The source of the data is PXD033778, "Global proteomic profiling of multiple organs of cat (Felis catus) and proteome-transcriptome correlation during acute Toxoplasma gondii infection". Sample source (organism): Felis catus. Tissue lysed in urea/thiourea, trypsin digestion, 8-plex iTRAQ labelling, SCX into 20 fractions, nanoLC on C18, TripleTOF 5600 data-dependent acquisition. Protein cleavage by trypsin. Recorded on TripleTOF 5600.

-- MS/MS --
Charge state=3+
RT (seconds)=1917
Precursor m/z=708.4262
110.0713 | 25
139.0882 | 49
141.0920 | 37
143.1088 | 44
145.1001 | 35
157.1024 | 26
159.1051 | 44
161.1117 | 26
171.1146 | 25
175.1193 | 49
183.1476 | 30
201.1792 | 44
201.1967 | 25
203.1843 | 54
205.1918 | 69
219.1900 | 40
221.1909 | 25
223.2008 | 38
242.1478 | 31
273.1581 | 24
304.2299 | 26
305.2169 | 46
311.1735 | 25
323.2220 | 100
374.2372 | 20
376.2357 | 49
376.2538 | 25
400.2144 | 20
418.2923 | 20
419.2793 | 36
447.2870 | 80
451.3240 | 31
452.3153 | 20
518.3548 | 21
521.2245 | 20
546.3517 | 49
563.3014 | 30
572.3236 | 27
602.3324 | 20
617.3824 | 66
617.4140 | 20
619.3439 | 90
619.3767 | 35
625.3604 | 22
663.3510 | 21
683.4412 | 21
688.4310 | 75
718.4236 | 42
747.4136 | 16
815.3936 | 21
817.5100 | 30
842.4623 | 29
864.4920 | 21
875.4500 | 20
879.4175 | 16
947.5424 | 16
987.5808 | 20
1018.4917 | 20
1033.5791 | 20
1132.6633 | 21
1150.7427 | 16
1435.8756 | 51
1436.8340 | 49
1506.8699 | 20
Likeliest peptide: (itraq8)-AAVAAPTSVK(itraq8)PIFSR (firm)
Precursor mass error: -7.3 ppm | Matched intensity: 32% | Protein match: NADH dehydrogenase [ubiquinone] 1 alpha subcomplex subunit 6 (NDUFA6, A0ABI7ZHZ0) | Residues: 9-23
Peak assignments: 175.1193 [y1+] | 242.1478 [AVA internal] | 376.2538 [b1+] | 447.2870 [b2+] | 518.3548 [a3+] | 546.3517 [b3+] | 602.3324 [y5-NH3+] | 617.3824 [b4+] | 619.3439 [y5+] | 619.3767 [y8++] | 688.4310 [b5+] | 718.4236 [y10++] | 817.5100 [PTSVK(itraq8) internal] | 1150.7427 [y7+] | 1435.8756 [y10+] | 1506.8699 [y11+]